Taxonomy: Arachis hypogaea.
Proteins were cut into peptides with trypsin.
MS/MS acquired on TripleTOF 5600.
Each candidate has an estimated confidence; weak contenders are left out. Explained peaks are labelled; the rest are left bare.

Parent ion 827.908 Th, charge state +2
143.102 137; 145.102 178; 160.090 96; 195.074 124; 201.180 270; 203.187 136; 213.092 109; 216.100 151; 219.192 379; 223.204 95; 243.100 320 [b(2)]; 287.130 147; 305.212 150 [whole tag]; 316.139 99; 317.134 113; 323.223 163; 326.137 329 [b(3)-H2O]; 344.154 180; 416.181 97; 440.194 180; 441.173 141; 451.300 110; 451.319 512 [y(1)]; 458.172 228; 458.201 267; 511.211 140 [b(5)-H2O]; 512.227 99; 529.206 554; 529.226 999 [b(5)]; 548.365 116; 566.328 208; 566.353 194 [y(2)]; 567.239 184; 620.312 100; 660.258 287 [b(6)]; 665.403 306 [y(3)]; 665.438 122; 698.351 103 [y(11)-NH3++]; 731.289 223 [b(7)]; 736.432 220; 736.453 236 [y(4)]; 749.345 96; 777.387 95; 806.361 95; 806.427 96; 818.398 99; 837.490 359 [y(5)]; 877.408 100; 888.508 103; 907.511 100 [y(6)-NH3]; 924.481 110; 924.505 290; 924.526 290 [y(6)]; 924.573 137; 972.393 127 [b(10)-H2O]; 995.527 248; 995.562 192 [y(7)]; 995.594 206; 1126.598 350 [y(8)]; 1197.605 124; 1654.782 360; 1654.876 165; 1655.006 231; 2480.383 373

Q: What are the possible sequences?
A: (+42.01)-AETNAMASTAVDK(+304.21)
Chance of being right: 0.99
Could also be: none

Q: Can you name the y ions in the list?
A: y1, y2, y3, y4, y5, y6, y7 and y8.

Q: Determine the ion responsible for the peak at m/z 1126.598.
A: m/z 1126.598 is due to y(8), that is, the last 8 residues (MASTAVDK), charge 1+.